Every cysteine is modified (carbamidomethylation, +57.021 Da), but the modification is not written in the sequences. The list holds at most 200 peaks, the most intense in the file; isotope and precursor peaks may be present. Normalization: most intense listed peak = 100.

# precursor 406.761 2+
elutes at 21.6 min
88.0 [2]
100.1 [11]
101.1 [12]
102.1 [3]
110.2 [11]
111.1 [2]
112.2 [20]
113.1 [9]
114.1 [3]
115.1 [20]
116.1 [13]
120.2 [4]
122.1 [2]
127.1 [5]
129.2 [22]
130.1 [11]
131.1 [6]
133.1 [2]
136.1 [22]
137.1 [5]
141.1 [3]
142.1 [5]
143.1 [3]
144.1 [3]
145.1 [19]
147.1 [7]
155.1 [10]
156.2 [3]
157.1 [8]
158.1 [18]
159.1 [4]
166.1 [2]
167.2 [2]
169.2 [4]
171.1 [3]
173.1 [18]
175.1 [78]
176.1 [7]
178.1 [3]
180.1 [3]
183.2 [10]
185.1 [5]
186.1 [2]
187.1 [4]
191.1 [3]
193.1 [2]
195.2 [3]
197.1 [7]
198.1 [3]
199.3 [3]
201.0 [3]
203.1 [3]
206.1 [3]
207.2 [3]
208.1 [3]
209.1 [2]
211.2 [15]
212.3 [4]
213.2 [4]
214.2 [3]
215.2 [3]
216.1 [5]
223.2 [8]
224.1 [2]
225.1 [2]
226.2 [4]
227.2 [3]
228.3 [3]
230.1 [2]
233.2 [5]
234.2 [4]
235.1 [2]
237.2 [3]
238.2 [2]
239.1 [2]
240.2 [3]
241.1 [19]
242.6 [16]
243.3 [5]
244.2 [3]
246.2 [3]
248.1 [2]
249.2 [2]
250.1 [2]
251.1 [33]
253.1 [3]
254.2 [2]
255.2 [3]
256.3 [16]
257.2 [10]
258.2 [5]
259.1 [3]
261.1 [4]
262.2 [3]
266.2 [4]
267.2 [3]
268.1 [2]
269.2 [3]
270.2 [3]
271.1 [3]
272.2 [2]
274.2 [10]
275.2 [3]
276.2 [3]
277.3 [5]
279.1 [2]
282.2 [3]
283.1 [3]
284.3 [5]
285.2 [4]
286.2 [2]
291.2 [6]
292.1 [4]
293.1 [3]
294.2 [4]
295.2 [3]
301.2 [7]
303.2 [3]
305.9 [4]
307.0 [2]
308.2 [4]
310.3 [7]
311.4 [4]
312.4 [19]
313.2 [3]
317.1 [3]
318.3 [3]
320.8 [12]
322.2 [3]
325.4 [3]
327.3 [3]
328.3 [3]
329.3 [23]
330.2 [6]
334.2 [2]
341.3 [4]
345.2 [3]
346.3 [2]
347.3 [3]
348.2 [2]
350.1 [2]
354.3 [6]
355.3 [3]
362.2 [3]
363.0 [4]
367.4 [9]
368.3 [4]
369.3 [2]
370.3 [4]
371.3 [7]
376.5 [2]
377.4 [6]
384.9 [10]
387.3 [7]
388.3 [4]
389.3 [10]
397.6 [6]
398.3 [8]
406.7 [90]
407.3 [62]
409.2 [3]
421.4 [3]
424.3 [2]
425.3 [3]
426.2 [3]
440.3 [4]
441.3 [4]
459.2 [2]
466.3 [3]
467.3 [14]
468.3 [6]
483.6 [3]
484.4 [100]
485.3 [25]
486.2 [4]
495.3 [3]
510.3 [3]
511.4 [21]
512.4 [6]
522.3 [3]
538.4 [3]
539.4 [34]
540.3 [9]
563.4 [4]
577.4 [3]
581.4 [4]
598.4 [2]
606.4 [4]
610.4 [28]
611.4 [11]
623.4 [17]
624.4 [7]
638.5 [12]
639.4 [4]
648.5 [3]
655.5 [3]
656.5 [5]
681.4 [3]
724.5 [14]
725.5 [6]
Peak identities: 175.1 = y1 +R, 274.2 = y2 +V, 387.3 = y3 +L, 484.4 = y4 +P, 320.8 = y5 2+ +R, 173.1 = b2 +AT, 329.3 = b3 +R, 426.2 = b4 +P, 539.4 = b5 +L, 638.5 = b6 +V, 158.1 = y1-NH3, 256.3 = y2-H2O, 467.3 = y4-NH3, 623.4 = y5-NH3, 724.5 = y6-NH3, 155.1 = b2-H2O, 145.1 = a2, 511.4 = a5, 610.4 = a6, 468.3 = y4-NH3 13C, 485.3 = y4 13C, 540.3 = b5 13C, 624.4 = y5-NH3 13C, 639.4 = b6 13C, 725.5 = y6-NH3 13C
Best candidate: ATRPLVR, probability 0.99
Modifications: none | Formula: C35H65N13O9 | Monoisotopic mass: 811.5028 Da | Share of listed intensity explained: 34% | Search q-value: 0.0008 | Observed mass: 811.507 Da | Order taken from the database: A1-T2

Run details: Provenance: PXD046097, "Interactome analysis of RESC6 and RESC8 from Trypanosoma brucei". The sample analysed here came from Trypanosoma brucei. Sample details: strain: procyclic form 29-13; material: mitochondrial extract; extract: streptavidin pulldown of biotinylated proteins; genotype: RESC8-TurboID, RESC14 RNAi. Proteins were proteolysed with trypsin. Spectra were recorded on Orbitrap Fusion Lumos using HCD fragmentation. Fragments were measured at unit resolution, so match them within 0.5 m/z.